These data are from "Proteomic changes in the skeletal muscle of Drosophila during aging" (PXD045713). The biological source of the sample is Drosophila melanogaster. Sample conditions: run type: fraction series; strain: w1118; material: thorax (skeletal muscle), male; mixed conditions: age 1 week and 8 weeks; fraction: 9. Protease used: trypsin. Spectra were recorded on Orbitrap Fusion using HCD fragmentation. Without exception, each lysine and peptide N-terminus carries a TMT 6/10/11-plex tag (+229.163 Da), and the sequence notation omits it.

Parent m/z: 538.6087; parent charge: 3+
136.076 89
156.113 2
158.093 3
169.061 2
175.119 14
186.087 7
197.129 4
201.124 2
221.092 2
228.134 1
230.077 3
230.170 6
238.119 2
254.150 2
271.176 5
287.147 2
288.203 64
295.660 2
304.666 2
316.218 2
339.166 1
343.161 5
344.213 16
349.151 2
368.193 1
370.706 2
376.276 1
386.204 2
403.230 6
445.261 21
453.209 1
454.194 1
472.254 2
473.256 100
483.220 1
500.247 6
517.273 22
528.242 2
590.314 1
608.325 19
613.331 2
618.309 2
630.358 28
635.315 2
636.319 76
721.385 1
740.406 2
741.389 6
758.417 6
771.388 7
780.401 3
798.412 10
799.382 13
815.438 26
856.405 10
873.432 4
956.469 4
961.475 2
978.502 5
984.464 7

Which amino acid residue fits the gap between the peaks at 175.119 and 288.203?
The residue matching the gap of 113.084 is leucine or isoleucine (L/I), residue mass 113.084.

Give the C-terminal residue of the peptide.
That is arginine (R).

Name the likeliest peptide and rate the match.
NEYYGQLNDLR
Confidence: 0.99

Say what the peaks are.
[(136.08, "Y immonium"), (158.09, "y1-NH3"), (175.12, "y1"), (186.09, "internal GQ"), (221.09, "internal YG"), (228.13, "internal LN"), (230.08, "internal ND"), (230.17, "whole tag"), (271.18, "y2-NH3"), (288.20, "y2"), (316.22, "a1"), (343.16, "internal LND"), (344.21, "b1"), (349.15, "internal YGQ"), (370.71, "y6-H2O²⁺"), (386.20, "y3-NH3"), (403.23, "y3"), (445.26, "a2"), (473.26, "b2"), (500.25, "y4-NH3"), (517.27, "y4"), (608.33, "a3"), (613.33, "y5-NH3"), (618.31, "b3-H2O"), (630.36, "y5"), (636.32, "b3"), (740.41, "y6-H2O"), (741.39, "y6-NH3"), (758.42, "y6"), (771.39, "a4"), (798.41, "y7-NH3"), (799.38, "b4"), (815.44, "y7"), (856.41, "b5"), (956.47, "a6"), (961.48, "y8-NH3"), (978.50, "y8"), (984.46, "b6")]

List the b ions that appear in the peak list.
b1, b2, b3, b4, b5 and b6.

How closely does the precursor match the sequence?
That is an error of -0.3 ppm, since the calculated m/z is 538.6089.

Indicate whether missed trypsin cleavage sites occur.
Zero.